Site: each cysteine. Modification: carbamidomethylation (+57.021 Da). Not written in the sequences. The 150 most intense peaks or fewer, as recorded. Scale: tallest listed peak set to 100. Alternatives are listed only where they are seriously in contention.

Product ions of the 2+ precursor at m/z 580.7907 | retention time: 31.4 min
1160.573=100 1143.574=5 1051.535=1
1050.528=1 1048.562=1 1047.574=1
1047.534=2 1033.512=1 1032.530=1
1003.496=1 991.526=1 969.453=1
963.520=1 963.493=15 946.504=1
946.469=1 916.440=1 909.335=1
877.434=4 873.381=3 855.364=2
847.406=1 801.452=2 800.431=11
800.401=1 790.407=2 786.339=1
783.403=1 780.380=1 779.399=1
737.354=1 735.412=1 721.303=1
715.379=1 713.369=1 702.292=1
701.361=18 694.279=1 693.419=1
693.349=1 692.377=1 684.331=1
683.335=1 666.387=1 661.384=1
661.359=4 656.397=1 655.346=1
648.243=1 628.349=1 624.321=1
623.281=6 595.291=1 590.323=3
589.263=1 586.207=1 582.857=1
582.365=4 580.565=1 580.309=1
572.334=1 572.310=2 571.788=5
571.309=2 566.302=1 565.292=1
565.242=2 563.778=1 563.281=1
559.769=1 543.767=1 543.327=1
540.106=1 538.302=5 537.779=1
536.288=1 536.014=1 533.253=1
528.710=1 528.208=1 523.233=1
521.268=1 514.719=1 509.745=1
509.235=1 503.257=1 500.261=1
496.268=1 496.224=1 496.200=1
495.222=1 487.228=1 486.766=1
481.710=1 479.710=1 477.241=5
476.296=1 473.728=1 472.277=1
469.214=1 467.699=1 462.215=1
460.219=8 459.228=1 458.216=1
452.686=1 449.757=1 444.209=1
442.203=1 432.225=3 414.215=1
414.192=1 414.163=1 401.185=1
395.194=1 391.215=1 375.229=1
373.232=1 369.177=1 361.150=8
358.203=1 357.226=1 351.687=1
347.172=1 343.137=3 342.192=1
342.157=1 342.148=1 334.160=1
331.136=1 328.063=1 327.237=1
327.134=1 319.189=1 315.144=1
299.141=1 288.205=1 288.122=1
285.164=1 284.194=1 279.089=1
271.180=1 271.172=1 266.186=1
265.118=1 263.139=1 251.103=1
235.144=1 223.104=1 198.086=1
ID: QS[Dehydrated]YVYYSLR 70% / something else 30%
Precursor neutral mass: 1159.567 Da
Interpreted peaks: b2 (198.086); y2-NH3 (271.172); y2 (288.205); b3-H2O (343.137); y3-H2O (357.226); b3 (361.150); internal YYS (414.163); a4 (432.225); b4-H2O (442.203); b4 (460.219); internal S[Dehydrated]YVY (495.222); internal S[Dehydrated]YVY iso1 (496.224); y4-NH3 (521.268); y4 (538.302); p-H2O^2 (571.788); internal YVYY (589.263); a5 (595.291); b5 (623.281); y5 (701.361); y6-NH3 (783.403); b6 (786.339); y6 (800.431); b7-H2O (855.364); b7 (873.381); y7-NH3 (946.469); y7 (963.493); p (1160.573)

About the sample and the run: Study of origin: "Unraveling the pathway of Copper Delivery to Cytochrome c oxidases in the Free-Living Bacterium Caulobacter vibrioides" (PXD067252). Species of origin: Caulobacter vibrioides NA1000. Digestion of the proteins employed trypsin. Spectra from timsTOF Pro.